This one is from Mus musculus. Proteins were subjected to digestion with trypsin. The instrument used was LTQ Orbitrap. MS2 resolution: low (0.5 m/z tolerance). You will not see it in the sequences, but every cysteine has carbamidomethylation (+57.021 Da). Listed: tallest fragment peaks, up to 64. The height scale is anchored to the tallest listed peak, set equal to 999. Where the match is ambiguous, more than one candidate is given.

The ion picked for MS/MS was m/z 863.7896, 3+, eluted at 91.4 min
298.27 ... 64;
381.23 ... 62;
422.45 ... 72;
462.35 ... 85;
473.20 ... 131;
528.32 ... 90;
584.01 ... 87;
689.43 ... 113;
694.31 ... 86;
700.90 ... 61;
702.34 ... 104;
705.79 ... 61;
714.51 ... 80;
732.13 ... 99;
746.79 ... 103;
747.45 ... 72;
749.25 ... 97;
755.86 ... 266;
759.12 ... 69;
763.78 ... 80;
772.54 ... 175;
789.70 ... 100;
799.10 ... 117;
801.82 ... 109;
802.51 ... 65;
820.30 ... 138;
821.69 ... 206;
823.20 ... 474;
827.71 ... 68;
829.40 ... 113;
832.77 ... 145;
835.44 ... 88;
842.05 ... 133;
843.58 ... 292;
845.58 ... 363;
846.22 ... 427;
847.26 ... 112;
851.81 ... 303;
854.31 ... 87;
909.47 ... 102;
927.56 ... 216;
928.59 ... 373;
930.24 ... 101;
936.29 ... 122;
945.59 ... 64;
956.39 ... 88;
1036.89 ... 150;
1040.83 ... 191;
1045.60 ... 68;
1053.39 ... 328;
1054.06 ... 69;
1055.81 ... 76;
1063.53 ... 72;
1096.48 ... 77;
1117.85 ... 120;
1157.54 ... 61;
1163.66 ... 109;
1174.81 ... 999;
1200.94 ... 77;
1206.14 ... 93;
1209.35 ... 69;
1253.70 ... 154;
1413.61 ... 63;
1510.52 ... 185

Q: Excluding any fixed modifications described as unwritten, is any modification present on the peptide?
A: Yes - a heavy SILAC label on K9 and a heavy SILAC label on K22.

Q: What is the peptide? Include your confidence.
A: QLLESFQVK(+6.02)PCPEAISEVFNNK(+6.02)
Match confidence: 0.99
Other candidates: none close

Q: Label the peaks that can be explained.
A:
381.23 → y3
528.32 → y4
843.58 → y7
422.45 → y7 2+
956.39 → y8
1253.70 → y11
1413.61 → y12
1510.52 → y13
755.86 → y13 2+
823.20 → y14 2+
936.29 → y16 2+
1053.39 → y18 2+
1117.85 → y19 2+
1174.81 → y20 2+
846.22 → b7
945.59 → b8
746.79 → y13-H2O 2+
829.40 → b7-NH3
927.56 → y16-H2O 2+ or b8-H2O
847.26 → b7 13C

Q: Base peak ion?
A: The annotation at m/z 1174.81 is y20 2+, which stands for the last 20 residues (LESFQVKPCPEAISEVFNNK), charge 2+.

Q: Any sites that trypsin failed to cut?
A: Missed sites: 0.

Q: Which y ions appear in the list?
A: y3, y4, y7, y8, y11, y12, y13, y14, y16, y18, y19 and y20.

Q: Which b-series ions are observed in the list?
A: b7 and b8.